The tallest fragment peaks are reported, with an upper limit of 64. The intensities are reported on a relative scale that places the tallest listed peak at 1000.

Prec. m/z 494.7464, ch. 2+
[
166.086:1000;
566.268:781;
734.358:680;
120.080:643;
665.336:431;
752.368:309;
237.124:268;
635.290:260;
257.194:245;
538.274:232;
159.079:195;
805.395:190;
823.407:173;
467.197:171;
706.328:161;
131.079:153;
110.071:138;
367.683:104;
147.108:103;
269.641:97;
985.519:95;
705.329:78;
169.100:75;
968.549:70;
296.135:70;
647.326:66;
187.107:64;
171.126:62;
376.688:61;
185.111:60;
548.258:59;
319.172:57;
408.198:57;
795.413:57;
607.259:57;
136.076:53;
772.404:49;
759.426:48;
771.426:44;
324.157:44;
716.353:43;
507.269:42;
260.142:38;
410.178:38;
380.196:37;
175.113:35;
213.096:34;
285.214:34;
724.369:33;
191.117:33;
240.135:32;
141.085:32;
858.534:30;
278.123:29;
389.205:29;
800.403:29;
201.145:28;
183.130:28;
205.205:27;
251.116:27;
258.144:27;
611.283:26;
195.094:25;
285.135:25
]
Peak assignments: {"166.086": "y1", "237.124": "y2", "324.157": "y3", "159.079": "b2", "296.135": "b3", "410.178": "b5", "467.197": "b6", "566.268": "b7", "665.336": "b8", "752.368": "b9", "376.688": "b9++", "823.407": "b10", "278.123": "b3-H2O", "548.258": "b7-H2O", "647.326": "b8-H2O", "734.358": "b9-H2O", "367.683": "b9-H2O++", "805.395": "b10-H2O", "538.274": "a7", "724.369": "a9", "795.413": "a10", "187.107": "VS internal", "240.135": "VSA-H2O internal", "258.144": "VSA internal", "110.071": "Imm-H", "120.080": "Imm-F"}
Candidates, best first:
#1 ASHGGGVVSAF, probability 99%
Modifications: none; Molecular formula: C43H65N13O14; Monoisotopic mass: 987.4774 Da; Explained intensity: 71%; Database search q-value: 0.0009; Measured neutral mass: 987.478 Da; Residues the ladder does not order: A1-S2

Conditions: Protease for the digest: trypsin.